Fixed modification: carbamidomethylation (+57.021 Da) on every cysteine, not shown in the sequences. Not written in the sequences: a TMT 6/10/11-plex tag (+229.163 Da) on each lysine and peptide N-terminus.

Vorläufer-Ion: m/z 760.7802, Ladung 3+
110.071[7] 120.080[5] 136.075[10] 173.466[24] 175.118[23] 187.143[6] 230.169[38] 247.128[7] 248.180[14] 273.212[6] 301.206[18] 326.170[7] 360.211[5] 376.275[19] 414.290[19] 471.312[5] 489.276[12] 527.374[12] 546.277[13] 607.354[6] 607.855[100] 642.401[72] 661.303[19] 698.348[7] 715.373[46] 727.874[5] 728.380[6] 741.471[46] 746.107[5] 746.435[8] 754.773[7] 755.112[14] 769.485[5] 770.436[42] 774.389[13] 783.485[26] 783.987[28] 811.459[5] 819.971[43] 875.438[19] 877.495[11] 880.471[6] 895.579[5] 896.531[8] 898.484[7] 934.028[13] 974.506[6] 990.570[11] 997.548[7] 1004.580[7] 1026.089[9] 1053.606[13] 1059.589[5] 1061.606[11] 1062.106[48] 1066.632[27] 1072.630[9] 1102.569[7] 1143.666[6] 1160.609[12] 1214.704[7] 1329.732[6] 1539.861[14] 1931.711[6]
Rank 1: ALIDVPLDAAKPETGGVR, 0.99
PTMs: only the fixed ones
Molecular formula: C96[13C]8H176N24[15N]2O30
Error: -2.9 ppm
Share of listed intensity explained: 66%
Bonds covered: 12 of 17
Organism: Chaetomium thermophilum
Observed mass: 2279.319 Da
Order taken from the database: P6-L7, P12-E13, T14-V17
Peak annotations:
175.118 y1
230.169 intact tag
273.212 a1
301.206 b1
326.170 internal PLD
414.290 b2
489.276 y5
527.374 b3
607.855 y10 2+
642.401 b4
698.348 y7-NH3
715.373 y7
741.471 b5
754.773 p-H2O 3+
755.112 p-NH3 3+
770.436 y13 2+
783.485 b11 2+
783.987 b11 2+ M+1
811.459 y14-NH3 2+
819.971 y14 2+
896.531 b13 2+
934.028 y16 2+
990.570 y17 2+
1053.606 b17 2+
1066.632 b8
1072.630 y8
1143.666 y9
1214.704 y10
1329.732 y11
1539.861 y13

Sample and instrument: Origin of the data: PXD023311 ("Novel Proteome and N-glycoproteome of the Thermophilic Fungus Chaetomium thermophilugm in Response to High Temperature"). The specimen is from Thermochaetoides thermophila. Sample conditions: strain: CGMCC 3.17990; material: mycelium; medium: CCM medium; time: 3 days growth; temperature: 30, 50 and 55 °C mixed in one TMT set; fraction: 6. Proteins were proteolysed with trypsin. The spectra come from Q Exactive Plus, and fragmentation was by HCD.